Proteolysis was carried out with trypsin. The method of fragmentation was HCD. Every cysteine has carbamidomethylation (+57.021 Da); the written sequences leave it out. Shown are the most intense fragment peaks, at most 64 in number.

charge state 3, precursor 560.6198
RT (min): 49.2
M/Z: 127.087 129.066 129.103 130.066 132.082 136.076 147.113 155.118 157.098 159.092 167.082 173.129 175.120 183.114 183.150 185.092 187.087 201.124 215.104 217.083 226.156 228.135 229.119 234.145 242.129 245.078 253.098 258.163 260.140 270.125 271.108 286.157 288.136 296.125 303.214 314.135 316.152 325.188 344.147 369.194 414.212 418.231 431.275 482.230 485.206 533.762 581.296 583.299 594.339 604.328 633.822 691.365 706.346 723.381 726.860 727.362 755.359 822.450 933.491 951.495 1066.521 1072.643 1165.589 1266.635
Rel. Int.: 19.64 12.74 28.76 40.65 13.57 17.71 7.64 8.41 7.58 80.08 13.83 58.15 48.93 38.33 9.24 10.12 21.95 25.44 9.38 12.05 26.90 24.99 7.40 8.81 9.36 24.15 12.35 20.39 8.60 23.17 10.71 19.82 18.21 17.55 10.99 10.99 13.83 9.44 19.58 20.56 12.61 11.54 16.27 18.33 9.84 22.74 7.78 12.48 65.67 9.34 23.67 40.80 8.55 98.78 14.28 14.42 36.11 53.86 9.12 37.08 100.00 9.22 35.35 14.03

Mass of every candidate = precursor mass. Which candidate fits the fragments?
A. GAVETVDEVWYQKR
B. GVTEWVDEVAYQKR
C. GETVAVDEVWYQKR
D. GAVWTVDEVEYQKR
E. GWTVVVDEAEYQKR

D, sequence GAVWTVDEVEYQKR. b and y ions with a match: 7 for A, 5 for B, 4 for C, 17 for D and 5 for E.

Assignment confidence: very high
Annotated peaks: 175.120 = y1; 303.214 = y2; 431.275 = y3; 594.339 = y4; 723.381 = y5; 822.450 = y6; 951.495 = y7; 1066.521 = y8; 533.762 = y8 2+; 1165.589 = y9; 583.299 = y9 2+; 1266.635 = y10; 633.822 = y10 2+; 726.860 = y11 2+; 129.066 = b2; 228.135 = b3; 414.212 = b4; 933.491 = y7-H2O; 173.129 = int TV-CO; 183.114 = int TV-H2O; 201.124 = int TV; 215.104 = int VD; 217.083 = int DE-CO; 229.119 = int EV; 245.078 = int DE; 258.163 = int VW-CO; 260.140 = int WT-CO; 270.125 = int WT-H2O; 286.157 = int VW; 288.136 = int WT; 316.152 = int TVD; 344.147 = int VDE; 136.076 = immonium Y; 159.092 = immonium W; 727.362 = y11 2+ M+1